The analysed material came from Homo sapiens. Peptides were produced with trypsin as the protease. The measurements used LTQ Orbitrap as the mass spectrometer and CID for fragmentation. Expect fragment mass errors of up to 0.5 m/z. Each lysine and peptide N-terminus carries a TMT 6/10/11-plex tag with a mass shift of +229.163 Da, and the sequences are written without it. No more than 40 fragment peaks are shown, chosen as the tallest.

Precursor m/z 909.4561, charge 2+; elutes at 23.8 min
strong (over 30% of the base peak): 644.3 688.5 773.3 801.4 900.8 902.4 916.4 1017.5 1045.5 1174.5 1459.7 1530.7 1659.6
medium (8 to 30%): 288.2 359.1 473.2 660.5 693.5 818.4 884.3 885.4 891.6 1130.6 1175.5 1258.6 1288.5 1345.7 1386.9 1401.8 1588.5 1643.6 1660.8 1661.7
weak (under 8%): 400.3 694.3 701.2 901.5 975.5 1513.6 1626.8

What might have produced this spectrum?
1. ENSQLDEENLELR [very high]

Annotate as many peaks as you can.
ion	m/z
y2	288.2
b1	359.1
y3-NH3	400.3
b2	473.2
y5	644.3
b4	688.5
y6	773.3
b5	801.4
y7-H2O	884.3
y7-NH3	885.4
parent-H2O 2+	900.8
y7	902.4
b6	916.4
y8	1017.5
b7	1045.5
y9	1130.6
b8	1174.5
b8 isotope	1175.5
y10	1258.6
b9	1288.5
y11	1345.7
b10	1401.8
y12	1459.7
b11-NH3	1513.6
b11	1530.7
b12-NH3	1626.8
b12	1643.6

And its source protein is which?
Girdin (CCDC88A, Q3V6T2), residues 695 to 707.